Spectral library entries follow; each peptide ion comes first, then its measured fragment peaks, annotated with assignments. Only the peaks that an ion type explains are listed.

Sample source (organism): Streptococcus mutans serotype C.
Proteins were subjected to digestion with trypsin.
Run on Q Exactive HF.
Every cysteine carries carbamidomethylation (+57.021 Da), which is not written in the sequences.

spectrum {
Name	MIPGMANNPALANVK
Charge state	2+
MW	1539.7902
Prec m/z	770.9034
| mass | Abund | label |
| ---: | ---: | ---: |
| 130.086 | 8 | y1-17 |
| 147.113 | 23 | y1 |
| 217.137 | 54 | a2 |
| 286.123 | 26 | int PGM |
| 357.160 | 11 | int PGMA |
| 360.224 | 7 | y3 |
| 431.263 | 20 | y4 |
| 471.202 | 7 | int PGMAN |
| 585.245 | 22 | int PGMANN |
| 648.839 | 23 | y13^2 |
| 649.338 | 24 | y13^2 isotope |
| 712.435 | 100 | y7 |
| 826.474 | 9 | y8 |
| 940.515 | 23 | y9 |
| 1011.548 | 20 | y10 |
| 1199.614 | 19 | y12 |
| 1296.659 | 20 | y13 |
}
Reliability: near certain